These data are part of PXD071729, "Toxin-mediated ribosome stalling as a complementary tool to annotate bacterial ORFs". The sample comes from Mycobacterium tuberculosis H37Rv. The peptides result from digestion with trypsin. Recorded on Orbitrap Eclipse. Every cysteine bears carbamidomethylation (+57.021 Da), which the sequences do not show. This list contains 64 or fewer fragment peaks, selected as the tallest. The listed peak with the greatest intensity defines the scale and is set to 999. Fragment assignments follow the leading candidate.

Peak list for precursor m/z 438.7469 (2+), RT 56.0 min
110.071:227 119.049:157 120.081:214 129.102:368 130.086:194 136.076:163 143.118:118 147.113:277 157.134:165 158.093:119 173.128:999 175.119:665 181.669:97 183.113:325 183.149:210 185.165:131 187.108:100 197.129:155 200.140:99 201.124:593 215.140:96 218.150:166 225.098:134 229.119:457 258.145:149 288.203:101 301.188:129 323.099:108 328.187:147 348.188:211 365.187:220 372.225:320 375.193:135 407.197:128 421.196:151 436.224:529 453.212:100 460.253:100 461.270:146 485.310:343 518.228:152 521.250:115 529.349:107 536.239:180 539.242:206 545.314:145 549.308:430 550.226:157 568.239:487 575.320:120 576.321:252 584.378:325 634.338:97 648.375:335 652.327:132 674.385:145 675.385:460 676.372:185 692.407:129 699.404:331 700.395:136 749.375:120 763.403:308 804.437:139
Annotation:
147.113  y(1) +K
218.150  y(2) +A
365.187  y(3) +M(ox)
436.224  y(4) +A
549.308  y(5) +L
648.375  y(6) +V
763.403  y(7) +D
229.119  b(2) +LD
328.187  b(3) +V
129.102  y(1)-H2O
130.086  y(1)-NH3
200.140  y(2)-H2O
301.188  y(3)-CH4SO
372.225  y(4)-CH4SO
485.310  y(5)-CH4SO
584.378  y(6)-CH4SO
699.404  y(7)-CH4SO
201.124  a(2)
Proposed peptide: LDVLAM(ox)AK
P(correct): 0.99
Modifications: oxidation on M6 | Chemical formula: C38H69N9O12S | Theoretical neutral mass: 875.4786 Da | Error: +0.7 ppm | Backbone bonds with an ion: 7 of 7 | Protein: Fumarate hydratase class II (fumC, P9WN93) | Neutral mass: 875.479 Da
Probably mixed in: HSIDDPIEMEK/3 at m/z 438.54, with b(2) 225.098, y(3) 407.197, b(4) 453.212, y(4) 536.239, b(5) 568.239